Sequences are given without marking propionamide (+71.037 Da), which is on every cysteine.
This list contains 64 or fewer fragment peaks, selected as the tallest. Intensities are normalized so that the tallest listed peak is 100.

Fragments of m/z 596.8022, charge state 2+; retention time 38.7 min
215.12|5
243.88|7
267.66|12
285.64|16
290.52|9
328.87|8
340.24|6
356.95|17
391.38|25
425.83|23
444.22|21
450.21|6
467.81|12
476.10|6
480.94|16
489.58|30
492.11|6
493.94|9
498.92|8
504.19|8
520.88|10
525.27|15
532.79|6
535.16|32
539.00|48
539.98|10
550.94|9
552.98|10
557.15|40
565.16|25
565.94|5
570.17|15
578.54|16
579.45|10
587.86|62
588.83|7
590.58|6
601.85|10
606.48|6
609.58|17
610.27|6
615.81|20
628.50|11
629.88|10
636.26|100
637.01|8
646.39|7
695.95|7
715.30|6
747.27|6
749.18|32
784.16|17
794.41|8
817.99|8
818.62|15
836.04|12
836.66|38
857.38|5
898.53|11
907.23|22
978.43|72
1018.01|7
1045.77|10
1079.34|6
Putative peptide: LTAASIACTDR (99%)
Modified residues: only the fixed ones; Chemical formula: C48H85N15O18S; Precursor error: -1.6 ppm; Bonds covered: 8 of 10; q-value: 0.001; Source protein: Aldehyde ferredoxin oxidoreductase C-terminal domain-containing protein (Defa_04250, A0ABQ0E5E6); Location: 165-175; Measured neutral mass: 1191.590 Da; Order taken from the database: T9-R11
Explained peaks:
ion	m/z
b2	215.12
b4	356.95
y3	391.38
b5	444.22
b6	557.15
y4	565.16
parent-H2O++	587.86
b7-H2O	610.27
b7	628.50
y5	636.26
y6	749.18
y7	836.66
y8	907.23
y9	978.43
y10	1079.34

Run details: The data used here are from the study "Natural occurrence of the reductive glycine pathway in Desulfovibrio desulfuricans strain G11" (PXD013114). Species: Desulfovibrio falkowii. The sample: strain: G11 (DSM 7057); material: cells; medium: heterotrophic (acetate/H2/CO2/sulphate); time: late exponential phase. enzyme=trypsin. Spectra were recorded on LTQ Orbitrap using CID fragmentation. Fragment masses are of low resolution, good to about 0.5 m/z.